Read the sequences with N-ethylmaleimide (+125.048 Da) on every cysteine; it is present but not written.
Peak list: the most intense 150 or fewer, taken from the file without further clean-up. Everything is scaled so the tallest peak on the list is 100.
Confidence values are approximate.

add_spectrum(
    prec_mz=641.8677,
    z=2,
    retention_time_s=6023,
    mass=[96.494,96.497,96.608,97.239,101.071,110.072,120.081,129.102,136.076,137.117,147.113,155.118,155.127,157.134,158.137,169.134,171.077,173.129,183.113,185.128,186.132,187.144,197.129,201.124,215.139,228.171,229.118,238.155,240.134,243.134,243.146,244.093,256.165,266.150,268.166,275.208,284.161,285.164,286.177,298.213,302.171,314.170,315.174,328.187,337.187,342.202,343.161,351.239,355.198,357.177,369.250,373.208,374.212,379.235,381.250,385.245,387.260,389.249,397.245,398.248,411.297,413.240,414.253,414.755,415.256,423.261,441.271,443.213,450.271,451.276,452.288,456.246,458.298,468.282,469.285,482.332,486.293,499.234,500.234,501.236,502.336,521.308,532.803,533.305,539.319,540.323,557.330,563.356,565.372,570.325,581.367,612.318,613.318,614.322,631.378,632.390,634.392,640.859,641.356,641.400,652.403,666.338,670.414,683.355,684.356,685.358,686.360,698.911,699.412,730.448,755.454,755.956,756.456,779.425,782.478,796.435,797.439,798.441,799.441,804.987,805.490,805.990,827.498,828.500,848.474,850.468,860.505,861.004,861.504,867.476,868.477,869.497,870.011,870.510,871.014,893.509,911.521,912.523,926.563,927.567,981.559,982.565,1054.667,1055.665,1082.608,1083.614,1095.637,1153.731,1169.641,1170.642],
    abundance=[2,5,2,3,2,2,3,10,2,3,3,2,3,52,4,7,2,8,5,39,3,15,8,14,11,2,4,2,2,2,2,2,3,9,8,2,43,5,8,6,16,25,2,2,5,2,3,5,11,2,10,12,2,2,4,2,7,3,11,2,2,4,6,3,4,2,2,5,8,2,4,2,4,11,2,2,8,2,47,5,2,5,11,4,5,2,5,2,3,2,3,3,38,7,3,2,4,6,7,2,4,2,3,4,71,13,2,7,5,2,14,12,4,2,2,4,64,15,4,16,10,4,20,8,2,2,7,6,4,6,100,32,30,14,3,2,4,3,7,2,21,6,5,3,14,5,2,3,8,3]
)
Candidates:
* LSTIALALGEER(+10) (confidence 99%)
Molecular formula: C49[13C]6H97N11[15N]4O19
Explained intensity: 58%
Backbone bonds with an ion: 11 of 11
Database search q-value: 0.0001
From protein: Serine/threonine-protein phosphatase PP2A 65 kDa regulatory subunit (Pp2A-29B, P36179)
Residues the ladder does not order: none
Peak assignments:
185.128: y1 +R(+10)
314.170: y2 +E
443.213: y3 +E
500.234: y4 +G
613.318: y5 +L
684.356: y6 +A
797.439: y7 +L
868.477: y8 +A
981.559: y9 +I
1082.608: y10 +T
1169.641: y11 +S
201.124: b2 +LS
302.171: b3 +T
486.293: b5 +IA
670.414: b7 +LA
779.425: y7-H2O
850.468: y8-H2O
532.803: y10-H2O^2+
183.113: b2-H2O
284.161: b3-H2O
397.245: b4-H2O
468.282: b5-H2O
581.367: b6-H2O
652.403: b7-H2O
173.129: a2
458.298: a5
187.144: int TI-CO
197.129: int TI-H2O
215.139: int TI
256.165: int ALA
268.166: int TIA-H2O
286.177: int TIA
298.213: int IAL
369.250: int IALA
373.208: int STIA
186.132: y1 13C
285.164: b3-H2O 13C
315.174: y2 13C
374.212: int STIA 13C
398.248: b4-H2O 13C
469.285: b5-H2O 13C
501.236: y4 13C
533.305: y10-H2O^2+ 13C
614.322: y5 13C
685.358: y6 13C
686.360: y6 13C2
798.441: y7 13C
799.441: y7 13C2
982.565: y9 13C
1083.614: y10 13C
1170.642: y11 13C

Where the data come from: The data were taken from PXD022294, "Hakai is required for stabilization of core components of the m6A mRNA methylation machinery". The sample was taken from Drosophila melanogaster. Recorded for this sample: strain: S2R+; material: cells; silac mix: Hakai knockdown (heavy) vs lacZ control knockdown (light), forward. The protein sample was treated with trypsin for digestion. Acquisition details: instrument Q Exactive Plus, fragmentation HCD.